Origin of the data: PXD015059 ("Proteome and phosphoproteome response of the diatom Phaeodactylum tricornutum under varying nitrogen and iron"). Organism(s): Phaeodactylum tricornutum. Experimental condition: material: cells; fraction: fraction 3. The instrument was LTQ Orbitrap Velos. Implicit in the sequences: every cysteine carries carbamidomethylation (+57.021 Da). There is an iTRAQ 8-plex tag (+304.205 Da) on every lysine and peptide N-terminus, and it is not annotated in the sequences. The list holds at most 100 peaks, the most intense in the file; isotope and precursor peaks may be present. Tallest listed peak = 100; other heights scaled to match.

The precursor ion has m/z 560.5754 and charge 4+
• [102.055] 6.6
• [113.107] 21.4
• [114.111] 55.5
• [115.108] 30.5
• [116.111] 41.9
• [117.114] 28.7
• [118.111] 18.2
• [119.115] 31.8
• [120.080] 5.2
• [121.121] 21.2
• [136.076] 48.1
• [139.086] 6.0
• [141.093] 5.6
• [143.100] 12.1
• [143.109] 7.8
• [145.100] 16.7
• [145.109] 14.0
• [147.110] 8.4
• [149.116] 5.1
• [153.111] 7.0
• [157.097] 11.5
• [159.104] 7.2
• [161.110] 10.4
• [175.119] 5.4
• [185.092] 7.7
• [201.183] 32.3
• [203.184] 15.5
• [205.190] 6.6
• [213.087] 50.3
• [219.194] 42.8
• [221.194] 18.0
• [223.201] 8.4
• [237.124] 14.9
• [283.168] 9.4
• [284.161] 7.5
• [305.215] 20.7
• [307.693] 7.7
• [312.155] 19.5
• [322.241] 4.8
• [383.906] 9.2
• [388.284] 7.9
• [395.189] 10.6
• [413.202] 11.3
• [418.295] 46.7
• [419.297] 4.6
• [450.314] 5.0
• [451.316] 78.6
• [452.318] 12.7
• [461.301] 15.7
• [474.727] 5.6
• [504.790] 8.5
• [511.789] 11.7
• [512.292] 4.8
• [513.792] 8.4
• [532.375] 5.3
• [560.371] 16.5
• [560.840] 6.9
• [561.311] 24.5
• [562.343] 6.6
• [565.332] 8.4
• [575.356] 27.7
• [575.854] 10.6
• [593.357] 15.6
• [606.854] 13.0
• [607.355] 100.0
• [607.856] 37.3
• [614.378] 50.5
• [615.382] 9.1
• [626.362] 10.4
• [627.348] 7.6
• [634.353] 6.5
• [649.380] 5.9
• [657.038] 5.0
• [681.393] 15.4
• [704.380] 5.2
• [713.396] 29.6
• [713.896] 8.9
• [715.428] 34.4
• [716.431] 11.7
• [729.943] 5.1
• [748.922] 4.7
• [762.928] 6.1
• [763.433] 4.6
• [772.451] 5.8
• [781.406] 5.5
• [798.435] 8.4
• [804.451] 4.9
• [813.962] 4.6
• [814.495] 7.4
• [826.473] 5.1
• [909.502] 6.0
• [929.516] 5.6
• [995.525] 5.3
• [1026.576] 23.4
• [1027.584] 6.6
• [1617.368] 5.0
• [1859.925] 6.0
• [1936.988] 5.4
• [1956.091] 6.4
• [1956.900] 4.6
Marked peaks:
- 451.316: y1 +K
- 614.378: y2 +Y
- 307.693: y2²⁺
- 715.428: y3 +T
- 814.495: y4 +V
- 929.516: y5 +D
- 1026.576: y6 +P
- 513.792: y6²⁺
- 729.943: y7²⁺ +K
- 418.295: b1 +L
- 565.332: b2 +M(ox)
- 781.406: b4 +SE
- 607.355: b5²⁺ +K
- 713.396: b7²⁺ +PD
- 762.928: b8²⁺ +V
- 504.790: y6-H2O²⁺
- 634.353: b3-H2O
- 804.451: b9-H2O²⁺
- 185.092: int PD-CO
- 213.087: int PD
- 312.155: int PDV
- 413.202: int PDVT
- 562.343: int EK
- 649.380: int SEK
- 102.055: imm. E
- 136.076: imm. Y
- 305.215: intact tag
- 113.107: reporter
- 114.111: reporter
- 115.108: reporter
- 116.111: reporter
- 117.114: reporter
- 118.111: reporter
- 119.115: reporter
- 121.121: reporter
- 419.297: b1 iso1
- 452.318: y1 iso1
- 607.856: b5²⁺ iso1
- 615.382: y2 iso1
- 713.896: b7²⁺ iso1
- 716.431: y3 iso1
- 763.433: b8²⁺ iso1
- 1027.584: y6 iso1
Candidate: LM(ox)SEKPDVTYK (0.99)
Modified residues: oxidation on M2 | Chemical formula: C79[13C]21H167N22[15N]3O29S | Error: +1.2 ppm | Intensity explained: 62% | Bond coverage: 9 of 10 | Measured neutral mass: 2238.272 Da | Residues the ladder does not order: S3-E4